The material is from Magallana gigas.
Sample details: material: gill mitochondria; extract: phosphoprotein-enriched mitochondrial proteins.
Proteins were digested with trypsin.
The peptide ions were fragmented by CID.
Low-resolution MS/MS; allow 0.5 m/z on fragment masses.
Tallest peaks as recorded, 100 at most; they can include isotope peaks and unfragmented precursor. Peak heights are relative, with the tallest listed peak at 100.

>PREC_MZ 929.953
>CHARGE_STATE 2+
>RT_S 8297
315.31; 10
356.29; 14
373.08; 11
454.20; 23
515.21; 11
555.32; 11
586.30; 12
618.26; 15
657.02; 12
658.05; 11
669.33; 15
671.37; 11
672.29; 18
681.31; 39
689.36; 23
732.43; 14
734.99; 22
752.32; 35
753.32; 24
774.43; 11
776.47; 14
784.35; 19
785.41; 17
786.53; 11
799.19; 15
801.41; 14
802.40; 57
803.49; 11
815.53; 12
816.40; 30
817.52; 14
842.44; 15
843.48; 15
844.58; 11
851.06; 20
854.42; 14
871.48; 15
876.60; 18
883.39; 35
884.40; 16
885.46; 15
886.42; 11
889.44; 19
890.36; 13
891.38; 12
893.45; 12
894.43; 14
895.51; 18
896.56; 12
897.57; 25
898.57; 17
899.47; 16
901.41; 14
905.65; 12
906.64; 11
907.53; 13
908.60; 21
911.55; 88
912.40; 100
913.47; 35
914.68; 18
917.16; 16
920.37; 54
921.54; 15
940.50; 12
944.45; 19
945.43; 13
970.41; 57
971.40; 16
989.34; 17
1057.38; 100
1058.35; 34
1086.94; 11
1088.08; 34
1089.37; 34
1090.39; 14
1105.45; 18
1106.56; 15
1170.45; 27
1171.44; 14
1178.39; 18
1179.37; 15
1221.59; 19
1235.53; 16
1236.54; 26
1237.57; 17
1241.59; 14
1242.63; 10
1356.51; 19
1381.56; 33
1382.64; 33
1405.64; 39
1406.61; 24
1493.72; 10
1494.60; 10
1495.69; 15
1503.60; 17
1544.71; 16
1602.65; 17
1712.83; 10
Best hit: [Carbamidomethyl]-AQVFDALSSMANISGYK
Match probability: 50%
Observed mass: 1857.891 Da
Peaks accounted for: 356.29 is b3, 454.20 is y4, 618.26 is b5, 671.37 is b6-H2O, 672.29 is b6-NH3, 681.31 is y6, 689.36 is b6, 752.32 is y7, 774.43 is a7, 784.35 is b7-H2O, 802.40 is b7, 803.49 is b7 isotope, 871.48 is b8-H2O, 883.39 is y8, 884.40 is y8 isotope, 889.44 is b8, 890.36 is b8 isotope, 970.41 is y9, 971.40 is y9 isotope, 1057.38 is y10, 1058.35 is y10 isotope, 1089.37 is b10-H2O, 1170.45 is y11, 1171.44 is y11 isotope, 1241.59 is y12, 1242.63 is y12 isotope, 1356.51 is y13, 1405.64 is b13, 1406.61 is b13 isotope, 1503.60 is y14, 1602.65 is y15, 1712.83 is b16 or y16-H2O